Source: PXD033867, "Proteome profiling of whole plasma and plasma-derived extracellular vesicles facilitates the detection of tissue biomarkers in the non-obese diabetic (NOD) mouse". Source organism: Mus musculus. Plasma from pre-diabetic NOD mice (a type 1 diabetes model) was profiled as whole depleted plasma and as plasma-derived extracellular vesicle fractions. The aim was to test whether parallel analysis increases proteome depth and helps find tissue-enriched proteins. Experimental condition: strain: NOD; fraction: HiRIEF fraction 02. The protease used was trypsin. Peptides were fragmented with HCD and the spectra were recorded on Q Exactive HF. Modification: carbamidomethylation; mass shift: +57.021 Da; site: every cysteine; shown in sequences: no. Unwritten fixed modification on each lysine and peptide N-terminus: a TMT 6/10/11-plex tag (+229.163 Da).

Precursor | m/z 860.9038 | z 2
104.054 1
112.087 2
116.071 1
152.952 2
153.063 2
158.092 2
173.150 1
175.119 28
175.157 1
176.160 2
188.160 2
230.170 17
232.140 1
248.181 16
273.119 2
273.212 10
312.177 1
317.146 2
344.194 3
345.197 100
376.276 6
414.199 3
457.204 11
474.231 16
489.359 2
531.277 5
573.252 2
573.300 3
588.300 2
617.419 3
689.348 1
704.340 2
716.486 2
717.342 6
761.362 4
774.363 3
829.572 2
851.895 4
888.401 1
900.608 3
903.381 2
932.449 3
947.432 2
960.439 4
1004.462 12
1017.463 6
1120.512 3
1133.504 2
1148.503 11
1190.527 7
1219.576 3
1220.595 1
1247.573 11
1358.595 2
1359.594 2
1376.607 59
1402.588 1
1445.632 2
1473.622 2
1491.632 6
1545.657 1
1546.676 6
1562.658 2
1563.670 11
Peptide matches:
1) N[Deamidated]WGEGWGMVPSDR - confident, 99%
PTMs: deamidation on N1
Elemental formula: C73[13C]4H110N19[15N]O23S
Calculated monoisotopic mass: 1719.7878 Da
Intensity explained: 77%
Fragment annotation:
345.197 b1
1376.607 y12
175.119 y1
230.170 whole tag
474.231 y4
1004.462 y9
1148.503 b8
1247.573 b9
457.204 y4-NH3
1190.527 y11
1546.676 b12
1017.463 b7
717.342 b4
531.277 b2
761.362 y7
851.895 p-H2O^2
960.439 b6
573.300 y5
1219.576 a9
774.363 b5
932.449 a6
1120.512 a8
588.300 b3
158.092 y1-NH3
1359.594 y12-H2O isotope
112.087 immonium R-NH3
704.340 y6
1358.595 y12-H2O
947.432 y8
273.119 y2-NH3
1133.504 y10
689.348 a4
104.054 immonium M